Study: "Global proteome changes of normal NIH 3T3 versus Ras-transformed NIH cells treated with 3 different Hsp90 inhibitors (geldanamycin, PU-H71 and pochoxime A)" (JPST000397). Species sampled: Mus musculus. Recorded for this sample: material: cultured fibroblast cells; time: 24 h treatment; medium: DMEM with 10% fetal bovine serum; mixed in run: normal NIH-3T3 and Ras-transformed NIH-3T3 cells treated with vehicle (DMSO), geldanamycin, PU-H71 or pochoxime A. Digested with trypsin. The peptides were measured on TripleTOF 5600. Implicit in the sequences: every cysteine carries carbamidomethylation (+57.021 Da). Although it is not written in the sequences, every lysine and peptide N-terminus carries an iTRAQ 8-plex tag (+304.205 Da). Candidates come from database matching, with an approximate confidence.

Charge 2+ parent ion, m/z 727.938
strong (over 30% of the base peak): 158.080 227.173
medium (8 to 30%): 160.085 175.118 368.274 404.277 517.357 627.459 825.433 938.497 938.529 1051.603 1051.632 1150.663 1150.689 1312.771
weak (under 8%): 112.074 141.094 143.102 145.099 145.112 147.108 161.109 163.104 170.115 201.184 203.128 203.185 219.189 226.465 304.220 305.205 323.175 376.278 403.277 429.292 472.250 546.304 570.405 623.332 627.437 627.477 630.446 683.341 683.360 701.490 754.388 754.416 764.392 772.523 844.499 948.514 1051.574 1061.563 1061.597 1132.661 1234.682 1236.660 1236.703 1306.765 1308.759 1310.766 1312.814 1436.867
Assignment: VLIAAHGNSLR
Estimated confidence: very high
Formula: C57[13C]7H111N20[15N]O17; Theoretical neutral mass: 1453.8672 Da; Explained intensity: 30%; Bond coverage: 7 of 10; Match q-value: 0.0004
Peak identities:
- 175.12: y1+
- 404.28: b1+
- 472.25: y4-NH3+
- 517.36: b2+
- 546.30: y5+
- 630.45: b3+
- 683.36: y6+
- 701.49: b4+
- 754.39: y7+
- 772.52: b5+
- 825.43: y8+
- 938.53: y9+
- 1051.60: y10+
- 1150.66: b9-NH3+